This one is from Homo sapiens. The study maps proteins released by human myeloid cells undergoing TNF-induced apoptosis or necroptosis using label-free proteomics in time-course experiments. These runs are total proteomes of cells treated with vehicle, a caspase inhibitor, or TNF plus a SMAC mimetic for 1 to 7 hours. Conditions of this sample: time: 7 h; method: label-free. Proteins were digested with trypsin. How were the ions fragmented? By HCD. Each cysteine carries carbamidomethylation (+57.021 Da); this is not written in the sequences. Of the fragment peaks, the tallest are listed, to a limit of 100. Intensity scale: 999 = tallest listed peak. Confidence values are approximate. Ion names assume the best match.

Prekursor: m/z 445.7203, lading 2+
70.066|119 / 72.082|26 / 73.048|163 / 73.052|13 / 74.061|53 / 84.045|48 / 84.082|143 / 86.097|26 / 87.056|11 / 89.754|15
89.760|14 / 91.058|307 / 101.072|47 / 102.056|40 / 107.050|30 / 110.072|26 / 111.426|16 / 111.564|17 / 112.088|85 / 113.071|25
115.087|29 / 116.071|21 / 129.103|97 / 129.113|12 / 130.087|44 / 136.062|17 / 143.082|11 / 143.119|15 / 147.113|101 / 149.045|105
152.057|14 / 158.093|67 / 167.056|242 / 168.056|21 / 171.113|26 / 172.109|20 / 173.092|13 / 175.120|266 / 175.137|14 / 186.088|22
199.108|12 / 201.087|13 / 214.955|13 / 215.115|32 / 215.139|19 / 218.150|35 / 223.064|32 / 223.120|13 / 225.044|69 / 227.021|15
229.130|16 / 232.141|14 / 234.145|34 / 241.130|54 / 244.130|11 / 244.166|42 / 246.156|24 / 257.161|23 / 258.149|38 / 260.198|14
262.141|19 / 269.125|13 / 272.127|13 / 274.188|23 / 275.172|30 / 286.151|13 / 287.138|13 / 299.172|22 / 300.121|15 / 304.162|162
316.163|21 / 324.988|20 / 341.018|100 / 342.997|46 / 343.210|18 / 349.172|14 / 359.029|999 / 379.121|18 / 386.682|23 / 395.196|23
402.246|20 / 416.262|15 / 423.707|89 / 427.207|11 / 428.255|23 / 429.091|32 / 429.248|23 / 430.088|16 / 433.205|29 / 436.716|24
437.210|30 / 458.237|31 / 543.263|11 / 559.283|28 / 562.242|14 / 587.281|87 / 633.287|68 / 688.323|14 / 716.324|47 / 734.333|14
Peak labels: 175.12 is y1; 304.16 is y2; 433.21 is y3; 562.24 is y4; 633.29 is y5; 395.20 is y6(2+); 458.24 is b4; 587.28 is b5; 716.32 is b6; 158.09 is y1-17; 286.15 is y2-18; 287.14 is y2-17; 386.68 is y6-17(2+); 241.13 is b2-17; 74.06 is a1; 559.28 is a5; 688.32 is a6; 436.72 is precursor-18(2+); 437.21 is precursor-17(2+); 84.05 is E-18 immonium; 102.06 is E immonium; 112.09 is R-17 immonium; 129.11 is R immonium
Proposed sequence: TRAEEER [99%]
Modified residues: none
Monoisotopic mass: 889.4254 Da
Precursor error: +0.8 ppm
Backbone bonds with an ion: 6 of 6
Observed mass: 889.426 Da
Residues whose order the peaks leave open: none